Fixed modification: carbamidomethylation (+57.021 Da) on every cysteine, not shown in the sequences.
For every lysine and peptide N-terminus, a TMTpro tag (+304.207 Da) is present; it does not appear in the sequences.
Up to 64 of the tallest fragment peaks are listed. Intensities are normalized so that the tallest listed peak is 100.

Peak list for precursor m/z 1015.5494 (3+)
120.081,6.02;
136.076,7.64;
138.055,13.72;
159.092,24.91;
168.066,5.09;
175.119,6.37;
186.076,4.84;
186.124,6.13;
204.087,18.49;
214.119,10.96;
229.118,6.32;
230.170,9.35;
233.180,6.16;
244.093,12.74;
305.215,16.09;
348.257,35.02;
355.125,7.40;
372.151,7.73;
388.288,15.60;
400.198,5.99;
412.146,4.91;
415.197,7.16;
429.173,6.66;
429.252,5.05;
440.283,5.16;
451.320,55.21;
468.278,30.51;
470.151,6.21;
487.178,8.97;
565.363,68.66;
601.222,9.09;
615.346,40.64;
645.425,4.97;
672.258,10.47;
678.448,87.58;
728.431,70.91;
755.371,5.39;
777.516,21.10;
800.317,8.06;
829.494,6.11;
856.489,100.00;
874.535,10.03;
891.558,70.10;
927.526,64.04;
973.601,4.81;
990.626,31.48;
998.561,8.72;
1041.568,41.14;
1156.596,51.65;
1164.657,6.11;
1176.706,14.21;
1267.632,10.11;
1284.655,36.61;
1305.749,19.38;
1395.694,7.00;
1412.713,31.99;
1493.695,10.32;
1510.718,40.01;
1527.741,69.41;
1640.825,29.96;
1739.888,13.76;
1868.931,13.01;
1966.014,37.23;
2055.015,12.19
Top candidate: YFLQANDQQDLVEWVNVLNK
How sure: 99%
Mods: only the fixed ones | Molecular formula: C127[13C]14H216N30[15N]4O40 | Theoretical neutral mass: 3043.6264 Da | Matched intensity: 83% | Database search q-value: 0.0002
Identified fragments:
451.320	y1
565.363	y2
678.448	y3
777.516	y4
891.558	y5
990.626	y6
1176.706	y7
1305.749	y8
468.278	b1
615.346	b2
728.431	b3
856.489	b4
927.526	b5
1041.568	b6
1156.596	b7
1284.655	b8
1412.713	b9
1527.741	b10
1640.825	b11
1739.888	b12
1868.931	b13
2055.015	b14
874.535	y5-17
973.601	y6-17
1267.632	b8-17
1395.694	b9-17
1510.718	b10-17
440.283	a1
186.124	int. VN-28
214.119	int. VN
229.118	int. DL
244.093	int. DQ
372.151	int. DQQ
400.198	int. WVN
415.197	int. VEW
429.173	int. QAND
487.178	int. DQQD
120.081	Imm-F
136.076	Imm-Y
159.092	Imm-W
305.215	whole tag

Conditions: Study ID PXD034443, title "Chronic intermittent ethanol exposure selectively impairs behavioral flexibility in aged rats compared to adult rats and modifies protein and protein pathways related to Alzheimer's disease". The sample analysed here came from Rattus norvegicus. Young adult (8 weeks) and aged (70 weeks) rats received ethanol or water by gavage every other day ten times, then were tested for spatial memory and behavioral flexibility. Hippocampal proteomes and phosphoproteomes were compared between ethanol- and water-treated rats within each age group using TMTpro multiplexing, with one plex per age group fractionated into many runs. Sample details: material: hippocampus; time: aged (70 weeks old at start); tmt mix: ethanol gavage and water gavage rats; fraction: 10. The proteins had been digested by trypsin. Acquired on Q Exactive HF.